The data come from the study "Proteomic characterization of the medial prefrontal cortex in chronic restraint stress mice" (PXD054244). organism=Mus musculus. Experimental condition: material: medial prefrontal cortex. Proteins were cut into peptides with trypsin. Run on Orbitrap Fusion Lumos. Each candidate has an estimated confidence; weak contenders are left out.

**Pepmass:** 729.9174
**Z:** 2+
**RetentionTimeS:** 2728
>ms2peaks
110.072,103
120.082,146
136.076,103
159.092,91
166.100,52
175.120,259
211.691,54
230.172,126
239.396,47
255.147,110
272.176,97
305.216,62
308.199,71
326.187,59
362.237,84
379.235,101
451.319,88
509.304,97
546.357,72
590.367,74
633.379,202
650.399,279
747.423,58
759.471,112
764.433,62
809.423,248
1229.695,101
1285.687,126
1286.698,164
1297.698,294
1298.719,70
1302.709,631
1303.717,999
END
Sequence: (tmtpro)-GFWNPPLAPR
P(correct): 99%
PTMs: a TMTpro tag on the N-terminus | Calculated mass: 1457.8104 Da | Precursor mass error: +6.7 ppm | Matched intensity: 39% | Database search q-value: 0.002 | Observed mass: 1457.820 Da
Fragment annotation: immonium F 120.082 | immonium W 159.092 | y1 175.120 | y2-NH3 255.147 | y2 272.176 | whole tag 305.216 | internal-PPL 308.199 | y3-NH3 326.187 | b1 362.237 | internal-PPLA 379.235 | b2 509.304 | y6-NH3 633.379 | y6 650.399 | y7-NH3 747.423 | y7 764.433 | b4 809.423